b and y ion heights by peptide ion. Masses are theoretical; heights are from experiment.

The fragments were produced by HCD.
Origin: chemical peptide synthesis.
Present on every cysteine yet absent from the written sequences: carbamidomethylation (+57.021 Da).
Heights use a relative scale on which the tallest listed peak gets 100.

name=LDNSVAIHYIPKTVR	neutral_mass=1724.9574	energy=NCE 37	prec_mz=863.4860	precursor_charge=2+
Ion m/z, INTENSITY, annotation
175.119, 19, y1
229.118, 10, b2
274.187, 2, y2
343.161, 8, b3
375.235, 4, y3
430.193, 14, b4
507.298, 21, y8++
529.262, 5, b5
563.840, 3, y9++
599.359, 6, y10++
600.299, 5, b6
600.383, 68, y5
713.467, 29, y6
749.430, 4, y13++
806.944, 2, y14++
850.442, 9, b8
876.530, 68, y7
1013.589, 100, y8
1126.673, 29, y9
1197.710, 46, y10
1296.779, 6, y11
1383.811, 2, y12

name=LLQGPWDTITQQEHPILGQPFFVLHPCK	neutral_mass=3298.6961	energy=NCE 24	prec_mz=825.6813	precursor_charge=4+
Ion m/z, INTENSITY, annotation
147.113, 7, y1
227.175, 44, b2
327.673, 4, y5++
355.234, 48, b3
404.196, 26, y3
412.255, 33, b4
450.742, 7, y7++
541.255, 11, y4
572.802, 63, y9++
654.339, 22, y5
721.884, 4, y12++
725.710, 7, y18+++
753.408, 26, y6
759.393, 15, y19+++
797.088, 11, y20+++
810.414, 4, b7
826.953, 22, y14++
830.770, 15, y21+++
869.113, 22, y22+++
895.482, 7, y15++
900.476, 26, y7
911.462, 15, b8
931.139, 7, y23+++
963.490, 100, y24+++
982.497, 100, y25+++
986.020, 7, b17++
1014.531, 7, b18++
1024.033, 11, y17++
1025.183, 33, y26+++
1078.560, 30, b19++
1088.062, 7, y18++
1125.594, 7, b10
1138.586, 19, y19++
1144.597, 26, y9
1195.128, 11, y20++
1245.652, 15, y21++
1303.165, 11, y22++
1396.205, 7, y23++
1652.898, 4, y14

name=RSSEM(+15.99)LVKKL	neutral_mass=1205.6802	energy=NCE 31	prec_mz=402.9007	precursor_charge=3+
Ion m/z, INTENSITY, annotation
132.102, 13, y1
230.611, 2, b4++
244.140, 6, b2
244.184, 3, y4++
260.197, 40, y2
300.726, 2, y5++
304.129, 10, b5++
331.172, 33, b3
388.292, 26, y3
460.215, 100, b4
487.360, 18, y4
538.300, 5, b9++
600.444, 8, y5
607.250, 30, b5
720.334, 12, b6
819.403, 9, b7
947.498, 3, b8

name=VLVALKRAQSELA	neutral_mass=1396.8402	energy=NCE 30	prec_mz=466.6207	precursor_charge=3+
Ion m/z, INTENSITY, annotation
203.139, 22, y2
213.160, 100, b2
312.228, 22, b3
383.265, 14, b4
490.324, 2, b9++
496.349, 4, b5
508.298, 6, y9++
533.840, 4, b10++
543.817, 12, y10++
593.351, 58, y11++
598.362, 69, b11++
649.893, 19, y12++
654.904, 12, b12++
774.410, 3, y7
902.505, 3, y8
1015.589, 3, y9
1086.627, 4, y10
1195.716, 3, b11

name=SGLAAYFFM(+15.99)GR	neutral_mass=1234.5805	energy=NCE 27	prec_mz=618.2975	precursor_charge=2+
Ion m/z, INTENSITY, annotation
145.061, 3, b2
175.119, 2, y1
232.140, 6, y2
258.145, 73, b3
329.182, 35, b4
379.176, 8, y3
400.219, 32, b5
418.692, 8, y6++
454.210, 2, y7++
489.729, 2, y8++
526.244, 35, y4
546.271, 3, y9++
563.282, 8, b6
673.313, 70, y5
710.351, 2, b7
836.376, 100, y6
907.413, 82, y7
978.450, 51, y8